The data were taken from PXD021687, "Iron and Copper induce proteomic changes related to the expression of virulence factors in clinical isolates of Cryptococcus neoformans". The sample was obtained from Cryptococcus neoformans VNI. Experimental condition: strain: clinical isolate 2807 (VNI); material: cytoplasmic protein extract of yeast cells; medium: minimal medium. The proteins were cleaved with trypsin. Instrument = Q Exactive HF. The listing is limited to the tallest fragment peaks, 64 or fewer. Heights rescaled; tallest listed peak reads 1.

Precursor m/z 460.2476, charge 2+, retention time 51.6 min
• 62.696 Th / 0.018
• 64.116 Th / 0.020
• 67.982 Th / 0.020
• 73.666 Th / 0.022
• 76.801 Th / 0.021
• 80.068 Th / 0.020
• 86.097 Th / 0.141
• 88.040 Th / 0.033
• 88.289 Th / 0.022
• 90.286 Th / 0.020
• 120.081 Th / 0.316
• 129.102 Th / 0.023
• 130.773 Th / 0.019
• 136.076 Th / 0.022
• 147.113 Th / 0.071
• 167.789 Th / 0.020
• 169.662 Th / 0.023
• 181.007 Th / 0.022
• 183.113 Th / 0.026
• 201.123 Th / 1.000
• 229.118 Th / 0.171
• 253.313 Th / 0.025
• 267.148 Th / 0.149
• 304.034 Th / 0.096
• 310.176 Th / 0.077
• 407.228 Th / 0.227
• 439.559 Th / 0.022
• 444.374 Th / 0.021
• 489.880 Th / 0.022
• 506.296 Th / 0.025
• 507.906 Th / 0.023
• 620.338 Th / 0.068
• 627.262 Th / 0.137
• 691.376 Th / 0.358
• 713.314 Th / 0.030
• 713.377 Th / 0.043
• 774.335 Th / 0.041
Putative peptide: DIANVPYK - 99%
Formula: C42H66N10O13 | Calculated monoisotopic mass: 918.4811 Da | Precursor error: -0.5 ppm | Bond coverage: 6 of 7 | From protein: Iron-sulfur cluster biogenesis chaperone, mitochondrial (CNAG_05199, J9VPF5) | Location: 123-130 | Taxon: Cryptococcus neoformans
Ion assignments:
201.12,a2+
691.38,y6+
407.23,y3+
229.12,b2+
86.10,imm(L/I)
310.18,y2+
147.11,y1+
620.34,y5+
88.04,a1+
506.30,y4+
129.10,y1-H2O+
136.08,imm(Y)